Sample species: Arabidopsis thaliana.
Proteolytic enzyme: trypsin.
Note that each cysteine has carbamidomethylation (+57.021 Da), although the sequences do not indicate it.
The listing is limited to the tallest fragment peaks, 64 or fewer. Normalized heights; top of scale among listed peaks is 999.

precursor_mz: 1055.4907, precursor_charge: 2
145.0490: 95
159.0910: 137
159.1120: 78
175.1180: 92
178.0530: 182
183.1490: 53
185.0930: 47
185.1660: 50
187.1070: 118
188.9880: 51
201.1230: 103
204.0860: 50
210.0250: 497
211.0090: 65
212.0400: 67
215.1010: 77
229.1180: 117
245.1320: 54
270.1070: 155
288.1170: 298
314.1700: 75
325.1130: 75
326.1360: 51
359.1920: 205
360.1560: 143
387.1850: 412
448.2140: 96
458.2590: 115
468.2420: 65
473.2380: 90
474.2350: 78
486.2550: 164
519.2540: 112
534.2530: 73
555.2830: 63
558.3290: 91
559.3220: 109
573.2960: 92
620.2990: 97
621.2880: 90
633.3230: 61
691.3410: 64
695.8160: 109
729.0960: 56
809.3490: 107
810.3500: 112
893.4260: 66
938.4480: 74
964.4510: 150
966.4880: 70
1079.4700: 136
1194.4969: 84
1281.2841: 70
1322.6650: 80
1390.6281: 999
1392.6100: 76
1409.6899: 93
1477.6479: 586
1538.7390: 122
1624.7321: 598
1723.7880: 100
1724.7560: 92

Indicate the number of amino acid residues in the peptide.
20 amino acid residues.

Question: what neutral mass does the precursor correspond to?
2108.967 Da; that is (m/z − 1.00728) times 2.

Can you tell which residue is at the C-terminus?
Arginine, written R.

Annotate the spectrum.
{"y13": 1390.6281, "y15": 1624.7321, "y14": 1477.6479, "b4": 387.1850, "b3": 288.1170, "a4": 359.1920, "b5": 486.2550, "b3-H2O": 270.1070, "y9": 964.4510, "y10": 1079.4700, "int DV-CO": 187.1070, "a5": 458.2590, "y5": 519.2540, "y13(2+)": 695.8160, "y16": 1723.7880, "y6": 620.2990, "y4": 448.2140, "y1": 175.1180, "y11": 1194.4969, "int DV": 215.1010, "int DVV": 314.1700, "b5-H2O": 468.2420, "y7": 691.3410, "b6": 633.3230, "int SP": 185.0930}

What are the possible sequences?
{"ATDVVFSPVDDCLATASADR": "very strong, 99%"}

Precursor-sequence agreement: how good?
-0.8 ppm, based on a calculated m/z of 1055.4915.

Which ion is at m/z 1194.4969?
The ion observed at m/z 1194.4969 is y11. It represents the last 11 residues (DDCLATASADR), charge 1+.